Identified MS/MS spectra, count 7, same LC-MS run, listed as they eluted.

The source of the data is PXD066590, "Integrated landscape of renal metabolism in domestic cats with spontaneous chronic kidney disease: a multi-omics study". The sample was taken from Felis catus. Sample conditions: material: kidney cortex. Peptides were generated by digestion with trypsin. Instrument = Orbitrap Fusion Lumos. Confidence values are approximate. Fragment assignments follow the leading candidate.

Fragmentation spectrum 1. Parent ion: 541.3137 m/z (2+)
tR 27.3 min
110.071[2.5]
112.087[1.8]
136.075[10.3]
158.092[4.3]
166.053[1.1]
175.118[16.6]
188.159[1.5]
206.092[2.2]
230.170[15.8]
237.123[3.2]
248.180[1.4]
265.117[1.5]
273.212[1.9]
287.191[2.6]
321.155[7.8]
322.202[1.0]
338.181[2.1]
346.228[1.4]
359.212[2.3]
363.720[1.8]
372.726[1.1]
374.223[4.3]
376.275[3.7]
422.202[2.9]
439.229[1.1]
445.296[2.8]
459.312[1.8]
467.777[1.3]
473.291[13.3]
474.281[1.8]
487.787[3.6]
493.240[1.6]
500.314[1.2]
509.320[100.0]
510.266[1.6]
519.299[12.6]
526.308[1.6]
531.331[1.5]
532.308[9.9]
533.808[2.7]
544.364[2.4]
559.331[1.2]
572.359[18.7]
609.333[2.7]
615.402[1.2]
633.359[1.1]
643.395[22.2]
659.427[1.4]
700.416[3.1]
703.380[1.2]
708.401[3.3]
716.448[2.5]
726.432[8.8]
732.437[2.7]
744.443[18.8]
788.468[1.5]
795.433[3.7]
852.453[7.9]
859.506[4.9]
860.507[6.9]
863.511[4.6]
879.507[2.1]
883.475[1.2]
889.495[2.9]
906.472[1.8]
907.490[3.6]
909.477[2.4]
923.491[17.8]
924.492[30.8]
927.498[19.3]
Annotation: 175.118 is y1; 338.181 is y2; 439.229 is y3; 510.266 is y4; 609.333 is y5; 708.401 is y6; 795.433 is y7; 287.191 is b1; 374.223 is b2; 473.291 is b3; 572.359 is b4; 643.395 is b5; 744.443 is b6; 158.092 is y1-NH3; 321.155 is y2-NH3; 422.202 is y3-NH3; 493.240 is y4-NH3; 726.432 is b6-H2O; 889.495 is b7-H2O; 346.228 is a2; 445.296 is a3; 544.364 is a4; 615.402 is a5; 716.448 is a6; 532.308 is precursor-H2O²⁺; 112.087 is R-NH3 immonium; 136.075 is Y immonium; 230.170 is intact tag
Top candidate: (tmt)-GSVVATYR
Est. probability: 99%
Calculated monoisotopic mass: 1080.6130 Da
Precursor mass error: -0.2 ppm
Bond coverage: 7 of 7
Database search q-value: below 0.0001
Order not fixed by the main ion series: none

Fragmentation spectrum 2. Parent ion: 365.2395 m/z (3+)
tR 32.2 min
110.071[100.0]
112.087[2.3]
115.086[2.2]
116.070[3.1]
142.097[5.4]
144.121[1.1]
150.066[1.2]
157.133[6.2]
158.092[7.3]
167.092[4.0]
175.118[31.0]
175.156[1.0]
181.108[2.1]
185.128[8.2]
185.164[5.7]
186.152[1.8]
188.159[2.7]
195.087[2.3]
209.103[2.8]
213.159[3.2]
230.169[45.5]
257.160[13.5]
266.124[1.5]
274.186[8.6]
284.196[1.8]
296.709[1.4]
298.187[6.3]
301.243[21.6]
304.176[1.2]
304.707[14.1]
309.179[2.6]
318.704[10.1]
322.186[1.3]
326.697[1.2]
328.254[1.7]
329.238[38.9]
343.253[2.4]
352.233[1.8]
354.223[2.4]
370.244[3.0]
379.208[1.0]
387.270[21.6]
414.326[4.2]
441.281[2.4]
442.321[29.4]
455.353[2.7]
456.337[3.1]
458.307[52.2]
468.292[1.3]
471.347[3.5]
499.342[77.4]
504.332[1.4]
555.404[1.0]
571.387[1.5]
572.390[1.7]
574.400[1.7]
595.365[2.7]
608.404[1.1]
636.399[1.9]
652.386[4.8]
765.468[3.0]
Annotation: 175.118 is y1; 274.186 is y2; 387.270 is y3; 458.307 is y4; 595.365 is y5; 298.187 is y5²⁺; 652.386 is y6; 326.697 is y6²⁺; 765.468 is y7; 329.238 is b1; 442.321 is b2; 499.342 is b3; 636.399 is b4; 318.704 is b4²⁺; 354.223 is b5²⁺; 158.092 is y1-NH3; 257.160 is y2-NH3; 370.244 is y3-NH3; 441.281 is y4-NH3; 301.243 is a1; 414.326 is a2; 471.347 is a3; 608.404 is a4; 157.133 is internal-AL-CO; 167.092 is internal-GH-CO; 181.108 is internal-HA-CO; 185.128 is internal-AL; 185.164 is internal-LV-CO; 195.087 is internal-GH; 209.103 is internal-HA; 213.159 is internal-LV; 266.124 is internal-GHA; 284.196 is internal-ALV; 322.186 is internal-HAL; 379.208 is internal-LGHA; 110.071 is H immonium; 112.087 is R-NH3 immonium; 230.169 is intact tag
Top candidate: (tmt)-VLGHALVR
Est. probability: 99%
Calculated monoisotopic mass: 1092.6971 Da
Precursor mass error: -0.3 ppm
Bond coverage: 7 of 7
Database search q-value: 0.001
Order not fixed by the main ion series: none

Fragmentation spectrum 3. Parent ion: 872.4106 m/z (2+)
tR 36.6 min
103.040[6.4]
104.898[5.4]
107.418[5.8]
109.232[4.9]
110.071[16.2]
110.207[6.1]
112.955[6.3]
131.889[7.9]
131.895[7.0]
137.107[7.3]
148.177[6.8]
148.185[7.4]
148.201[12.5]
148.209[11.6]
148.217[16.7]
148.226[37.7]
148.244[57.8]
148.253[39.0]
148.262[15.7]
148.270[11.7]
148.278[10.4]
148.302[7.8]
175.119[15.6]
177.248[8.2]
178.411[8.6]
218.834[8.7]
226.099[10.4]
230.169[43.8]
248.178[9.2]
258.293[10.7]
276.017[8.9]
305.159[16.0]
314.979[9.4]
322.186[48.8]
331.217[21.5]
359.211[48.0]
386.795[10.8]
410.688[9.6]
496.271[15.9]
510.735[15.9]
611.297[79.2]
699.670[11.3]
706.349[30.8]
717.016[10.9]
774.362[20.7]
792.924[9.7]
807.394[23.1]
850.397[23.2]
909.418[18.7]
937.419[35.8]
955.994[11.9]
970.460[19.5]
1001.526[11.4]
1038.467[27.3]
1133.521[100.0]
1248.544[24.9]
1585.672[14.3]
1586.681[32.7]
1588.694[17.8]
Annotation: 175.119 is y1; 322.186 is y2; 706.349 is y6; 807.394 is y7; 970.460 is y8; 1133.521 is y9; 1248.544 is y10; 359.211 is b1; 496.271 is b2; 611.297 is b3; 774.362 is b4; 937.419 is b5; 1038.467 is b6; 305.159 is y2-NH3; 510.735 is b6-H2O²⁺; 331.217 is a1; 110.071 is H immonium; 230.169 is intact tag
Top candidate: (tmt)-EHDYYTPTGEFR
Est. probability: 99%
Calculated monoisotopic mass: 1742.8103 Da
Precursor mass error: -2.1 ppm
Bond coverage: 8 of 11
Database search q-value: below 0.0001
Order not fixed by the main ion series: P7-E10

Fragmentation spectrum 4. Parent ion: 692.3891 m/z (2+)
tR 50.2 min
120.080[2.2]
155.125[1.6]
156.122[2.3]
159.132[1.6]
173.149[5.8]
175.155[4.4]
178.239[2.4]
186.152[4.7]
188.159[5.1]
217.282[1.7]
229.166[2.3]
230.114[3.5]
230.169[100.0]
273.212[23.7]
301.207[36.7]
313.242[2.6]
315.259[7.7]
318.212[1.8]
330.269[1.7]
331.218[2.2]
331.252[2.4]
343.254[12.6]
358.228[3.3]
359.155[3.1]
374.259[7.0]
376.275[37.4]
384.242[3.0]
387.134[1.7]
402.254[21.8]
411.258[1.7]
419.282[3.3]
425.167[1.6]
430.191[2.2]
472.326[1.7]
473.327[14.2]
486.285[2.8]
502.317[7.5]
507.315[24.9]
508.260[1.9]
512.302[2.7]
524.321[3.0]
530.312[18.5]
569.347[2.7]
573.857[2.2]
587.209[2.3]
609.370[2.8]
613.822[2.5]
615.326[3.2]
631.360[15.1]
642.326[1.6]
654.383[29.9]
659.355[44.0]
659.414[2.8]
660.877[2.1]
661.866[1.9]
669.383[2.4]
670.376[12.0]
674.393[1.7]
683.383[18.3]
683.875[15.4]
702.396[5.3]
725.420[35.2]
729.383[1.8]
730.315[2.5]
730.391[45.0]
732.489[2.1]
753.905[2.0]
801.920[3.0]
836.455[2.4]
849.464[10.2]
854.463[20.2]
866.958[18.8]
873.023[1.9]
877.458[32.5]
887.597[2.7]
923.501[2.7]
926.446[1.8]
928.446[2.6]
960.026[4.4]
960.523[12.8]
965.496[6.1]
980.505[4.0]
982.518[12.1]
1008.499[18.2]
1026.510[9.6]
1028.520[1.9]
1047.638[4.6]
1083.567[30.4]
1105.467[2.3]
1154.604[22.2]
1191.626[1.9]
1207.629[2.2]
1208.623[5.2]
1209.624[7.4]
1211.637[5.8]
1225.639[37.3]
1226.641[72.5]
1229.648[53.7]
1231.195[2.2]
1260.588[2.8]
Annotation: 376.275 is y1; 507.315 is y2; 654.383 is y3; 725.420 is y4; 854.463 is y5; 982.518 is y6; 1083.567 is y7; 301.207 is b1; 402.254 is b2; 530.312 is b3; 659.355 is b4; 730.391 is b5; 877.458 is b6; 1008.499 is b7; 836.455 is y5-H2O; 965.496 is y6-NH3; 384.242 is b2-H2O; 512.302 is b3-H2O; 642.326 is b4-NH3; 273.212 is a1; 374.259 is a2; 502.317 is a3; 631.360 is a4; 702.396 is a5; 849.464 is a6; 980.505 is a7; 683.383 is precursor-H2O²⁺; 683.875 is precursor-NH3²⁺; 230.114 is internal-TQ; 359.155 is internal-TQE; 430.191 is internal-TQEA; 120.080 is F immonium; 230.169 is intact tag
Top candidate: (tmt)-ATQEAFMK(tmt)
Est. probability: 99%
Calculated monoisotopic mass: 1382.7634 Da
Precursor mass error: +0.2 ppm
Bond coverage: 7 of 7
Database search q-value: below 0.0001
Order not fixed by the main ion series: none

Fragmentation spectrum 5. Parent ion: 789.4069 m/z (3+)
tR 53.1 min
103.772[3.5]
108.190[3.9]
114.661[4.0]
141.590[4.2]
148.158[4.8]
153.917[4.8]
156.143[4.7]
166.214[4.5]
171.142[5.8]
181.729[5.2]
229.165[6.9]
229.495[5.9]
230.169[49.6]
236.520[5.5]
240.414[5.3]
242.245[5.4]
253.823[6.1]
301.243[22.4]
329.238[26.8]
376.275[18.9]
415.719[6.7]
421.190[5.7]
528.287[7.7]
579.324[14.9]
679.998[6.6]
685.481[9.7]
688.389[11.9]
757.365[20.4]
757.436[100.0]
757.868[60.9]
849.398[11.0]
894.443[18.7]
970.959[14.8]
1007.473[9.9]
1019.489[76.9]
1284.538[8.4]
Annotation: 579.324 is y4; 1284.538 is y10; 970.959 is y14²⁺; 1019.489 is y15²⁺; 679.998 is y15³⁺; 329.238 is b1; 894.443 is b12²⁺; 301.243 is a1; 230.169 is intact tag
Top candidate: (tmt)-VPPK(tmt)SDVC(cam)SDEDLQYR
Est. probability: 90%
Calculated monoisotopic mass: 2365.1990 Da
Precursor mass error: -0.0 ppm
Bond coverage: 4 of 15
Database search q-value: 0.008
Order not fixed by the main ion series: P3-D6, V7-D12, L13-R16

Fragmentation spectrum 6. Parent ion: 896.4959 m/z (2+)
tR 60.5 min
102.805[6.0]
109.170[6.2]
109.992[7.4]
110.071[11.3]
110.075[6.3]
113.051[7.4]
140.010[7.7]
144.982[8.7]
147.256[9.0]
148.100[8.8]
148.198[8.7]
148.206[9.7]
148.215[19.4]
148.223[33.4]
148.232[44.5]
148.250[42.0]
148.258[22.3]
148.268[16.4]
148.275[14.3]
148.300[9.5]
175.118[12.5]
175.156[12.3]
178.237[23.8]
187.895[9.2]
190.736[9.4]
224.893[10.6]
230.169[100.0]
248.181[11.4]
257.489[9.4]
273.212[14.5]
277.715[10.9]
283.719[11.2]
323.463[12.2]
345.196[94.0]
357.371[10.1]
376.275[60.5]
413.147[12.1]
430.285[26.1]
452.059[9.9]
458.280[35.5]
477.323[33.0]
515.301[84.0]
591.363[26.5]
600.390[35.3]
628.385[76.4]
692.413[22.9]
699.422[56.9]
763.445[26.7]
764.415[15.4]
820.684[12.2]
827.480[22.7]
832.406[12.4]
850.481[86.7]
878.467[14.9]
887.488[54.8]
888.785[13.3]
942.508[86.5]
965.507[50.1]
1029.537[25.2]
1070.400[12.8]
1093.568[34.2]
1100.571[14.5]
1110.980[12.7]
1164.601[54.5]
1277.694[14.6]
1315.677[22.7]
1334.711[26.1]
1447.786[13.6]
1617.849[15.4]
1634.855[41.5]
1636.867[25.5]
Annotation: 376.275 is y1; 477.323 is y2; 591.363 is y3; 692.413 is y4; 763.445 is y5; 850.481 is y6; 965.507 is y7; 1093.568 is y8; 1164.601 is y9; 1277.694 is y10; 1334.711 is y11; 1447.786 is y12; 345.196 is b1; 458.280 is b2; 515.301 is b3; 628.385 is b4; 699.422 is b5; 827.480 is b6; 942.508 is b7; 1029.537 is b8; 1100.571 is b9; 1315.677 is b11; 430.285 is a2; 600.390 is a4; 887.488 is precursor-H2O²⁺; 230.169 is intact tag
Top candidate: (tmt)-DLGLAQDSATNTK(tmt)
Est. probability: 99%
Calculated monoisotopic mass: 1790.9780 Da
Precursor mass error: -0.4 ppm
Bond coverage: 12 of 12
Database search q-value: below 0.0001
Order not fixed by the main ion series: none

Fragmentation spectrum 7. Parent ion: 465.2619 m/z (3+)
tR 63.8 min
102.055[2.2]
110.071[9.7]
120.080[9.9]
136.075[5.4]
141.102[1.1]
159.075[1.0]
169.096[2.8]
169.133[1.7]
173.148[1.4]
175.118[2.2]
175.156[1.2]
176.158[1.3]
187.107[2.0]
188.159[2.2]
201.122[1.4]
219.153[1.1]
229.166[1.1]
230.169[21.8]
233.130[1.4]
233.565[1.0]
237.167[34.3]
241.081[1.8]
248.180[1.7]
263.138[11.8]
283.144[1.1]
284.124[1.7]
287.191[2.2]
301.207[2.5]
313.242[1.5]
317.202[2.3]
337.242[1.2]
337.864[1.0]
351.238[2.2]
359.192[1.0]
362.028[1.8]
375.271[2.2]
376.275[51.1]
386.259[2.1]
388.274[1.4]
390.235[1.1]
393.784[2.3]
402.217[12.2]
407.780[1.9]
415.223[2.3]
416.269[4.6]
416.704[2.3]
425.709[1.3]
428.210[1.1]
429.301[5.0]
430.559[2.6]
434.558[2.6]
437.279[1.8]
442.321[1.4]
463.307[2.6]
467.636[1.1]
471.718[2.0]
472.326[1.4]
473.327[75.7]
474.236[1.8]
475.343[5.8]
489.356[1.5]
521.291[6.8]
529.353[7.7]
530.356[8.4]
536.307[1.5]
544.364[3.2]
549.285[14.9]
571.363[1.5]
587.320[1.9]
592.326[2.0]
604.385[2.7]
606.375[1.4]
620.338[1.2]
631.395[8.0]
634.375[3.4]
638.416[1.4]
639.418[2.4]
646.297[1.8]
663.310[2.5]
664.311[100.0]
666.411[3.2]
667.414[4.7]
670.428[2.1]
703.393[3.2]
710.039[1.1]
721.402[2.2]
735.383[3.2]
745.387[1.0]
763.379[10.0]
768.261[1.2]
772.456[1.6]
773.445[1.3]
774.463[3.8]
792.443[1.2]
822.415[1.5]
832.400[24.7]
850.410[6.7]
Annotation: 376.275 is y1; 473.327 is y2; 237.167 is y2²⁺; 544.364 is y3; 631.395 is y4; 287.191 is b1; 402.217 is b2; 549.285 is b3; 664.311 is b4; 763.379 is b5; 850.410 is b6; 646.297 is b4-H2O; 832.400 is b6-H2O; 521.291 is a3; 735.383 is a5; 822.415 is a6; 141.102 is internal-AP-CO; 159.075 is internal-SA; 169.096 is internal-AP; 187.107 is internal-VS; 120.080 is F immonium; 230.169 is intact tag
Top candidate: (tmt)-GDFDVSAPK(tmt)
Est. probability: 99%
Calculated monoisotopic mass: 1392.7655 Da
Precursor mass error: -1.1 ppm
Bond coverage: 8 of 8
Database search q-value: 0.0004
Order not fixed by the main ion series: none